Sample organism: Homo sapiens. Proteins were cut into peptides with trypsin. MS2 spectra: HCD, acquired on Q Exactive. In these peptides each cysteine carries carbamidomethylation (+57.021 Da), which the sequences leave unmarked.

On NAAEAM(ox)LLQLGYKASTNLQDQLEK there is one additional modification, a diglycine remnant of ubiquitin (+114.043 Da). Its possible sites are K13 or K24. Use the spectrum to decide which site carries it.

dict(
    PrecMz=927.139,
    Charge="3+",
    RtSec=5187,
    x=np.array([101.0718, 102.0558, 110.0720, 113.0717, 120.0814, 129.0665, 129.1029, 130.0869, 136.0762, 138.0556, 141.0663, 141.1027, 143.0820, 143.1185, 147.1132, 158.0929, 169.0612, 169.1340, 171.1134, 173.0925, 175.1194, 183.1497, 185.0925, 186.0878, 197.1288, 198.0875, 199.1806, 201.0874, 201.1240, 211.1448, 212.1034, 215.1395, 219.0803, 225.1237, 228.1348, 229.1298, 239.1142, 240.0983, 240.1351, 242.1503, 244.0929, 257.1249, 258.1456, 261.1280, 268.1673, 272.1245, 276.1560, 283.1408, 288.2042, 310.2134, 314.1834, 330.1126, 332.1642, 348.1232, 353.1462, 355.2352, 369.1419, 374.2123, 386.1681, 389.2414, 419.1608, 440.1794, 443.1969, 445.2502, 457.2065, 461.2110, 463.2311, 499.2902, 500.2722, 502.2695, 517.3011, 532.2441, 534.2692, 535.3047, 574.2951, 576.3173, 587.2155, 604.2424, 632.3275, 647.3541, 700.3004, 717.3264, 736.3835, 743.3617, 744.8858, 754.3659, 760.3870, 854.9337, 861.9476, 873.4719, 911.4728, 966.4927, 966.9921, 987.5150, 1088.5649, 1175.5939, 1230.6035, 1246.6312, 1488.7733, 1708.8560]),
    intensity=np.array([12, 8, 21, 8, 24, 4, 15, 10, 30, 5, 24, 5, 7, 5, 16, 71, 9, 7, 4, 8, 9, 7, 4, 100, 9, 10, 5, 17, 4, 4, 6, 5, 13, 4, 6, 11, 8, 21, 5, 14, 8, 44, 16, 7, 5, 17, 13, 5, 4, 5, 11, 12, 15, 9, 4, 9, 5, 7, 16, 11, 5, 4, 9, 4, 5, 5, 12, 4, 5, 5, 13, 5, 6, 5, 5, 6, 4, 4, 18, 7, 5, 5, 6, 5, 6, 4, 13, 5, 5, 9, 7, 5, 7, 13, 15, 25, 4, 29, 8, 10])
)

It sits on K13: NAAEAM(ox)LLQLGYK(gg)ASTNLQDQLEK. The modification must be on K13, not on K24, to fit y5+ at 632.3275, y10+ at 1175.5939 and y11+ at 1246.6312.

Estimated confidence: firm
What each peak is:
147.1132: y1+
276.1560: y2+
389.2414: y3+
517.3011: y4+
632.3275: y5+
760.3870: y6+
873.4719: y7+
987.5150: y8+
1088.5649: y9+
1175.5939: y10+
1246.6312: y11+
1488.7733: y12+
744.8858: y12++
1708.8560: y14+
854.9337: y14++
911.4728: y15++
186.0878: b2+
257.1249: b3+
386.1681: b4+
457.2065: b5+
604.2424: b6+
717.3264: b7+
129.1029: y1-H2O+
130.0869: y1-NH3+
258.1456: y2-H2O+
499.2902: y4-H2O+
500.2722: y4-NH3+
743.3617: y6-NH3+
966.4927: y16-H2O++
966.9921: y16-NH3++
169.0612: b2-NH3+
239.1142: b3-H2O+
240.0983: b3-NH3+
369.1419: b4-NH3+
440.1794: b5-NH3+
587.2155: b6-NH3+
700.3004: b7-NH3+
158.0929: a2+
229.1298: a3+
143.0820: internal AA
143.1185: internal LG-CO
171.1134: internal LG
173.0925: internal AE-CO
201.0874: internal AE
219.0803: internal AM(ox)
228.1348: internal NL
242.1503: internal LQ
244.0929: internal QD
261.1280: internal M(ox)L
272.1245: internal AAE
314.1834: internal K(gg)A
330.1126: internal EAM(ox)-H2O
332.1642: internal AM(ox)L
348.1232: internal EAM(ox)
355.2352: internal LLQ
374.2123: internal M(ox)LL
419.1608: internal AEAM(ox)
445.2502: internal AM(ox)LL
461.2110: internal EAM(ox)L
463.2311: internal GYK(gg)
502.2695: internal M(ox)LLQ
534.2692: internal GYK(gg)A
576.3173: internal LGYK(gg)
101.0718: imm(Q)
102.0558: imm(E)
136.0762: imm(Y)